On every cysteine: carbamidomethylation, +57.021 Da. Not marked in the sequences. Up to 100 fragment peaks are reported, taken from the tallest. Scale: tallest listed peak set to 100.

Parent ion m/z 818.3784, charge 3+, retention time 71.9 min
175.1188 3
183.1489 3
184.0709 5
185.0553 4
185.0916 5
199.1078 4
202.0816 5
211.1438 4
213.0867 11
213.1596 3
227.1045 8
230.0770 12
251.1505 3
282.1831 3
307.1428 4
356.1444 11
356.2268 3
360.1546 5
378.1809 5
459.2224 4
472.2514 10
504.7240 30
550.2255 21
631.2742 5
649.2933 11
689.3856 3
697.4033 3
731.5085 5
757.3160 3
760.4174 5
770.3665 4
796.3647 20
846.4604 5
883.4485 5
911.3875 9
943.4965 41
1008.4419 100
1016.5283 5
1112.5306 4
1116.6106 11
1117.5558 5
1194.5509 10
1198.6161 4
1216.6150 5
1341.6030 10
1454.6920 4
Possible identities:
* NDPEETAK(+114.04)LFSVPDFVGDACK (prob. 99%)
Precursor error: -3.4 ppm
Explained intensity: 66%
Backbone bonds with an ion: 11 of 20
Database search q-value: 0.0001
Source protein: Major vault protein (Mvp, Q9EQK5)
Location: 553-573
Species: Mus musculus
Assignments:
307.1428	y2
378.1809	y3
550.2255	y5
649.2933	y6
796.3647	y7
911.3875	y8
1008.4419	y9
504.7240	y9(2+)
1194.5509	y11
1341.6030	y12
1454.6920	y13
230.0770	b2
1112.5306	b9
631.2742	y6-H2O
202.0816	a2
185.0916	internal DP-CO
213.0867	internal DP
356.1444	internal PEE
356.2268	internal K(+114.04)L
360.1546	internal PDF
459.2224	internal VPDF
770.3665	internal PEETAK(+114.04)

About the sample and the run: Organism(s): Mus musculus. Digestion of the proteins employed trypsin. Instrument: Q Exactive; fragmentation: HCD.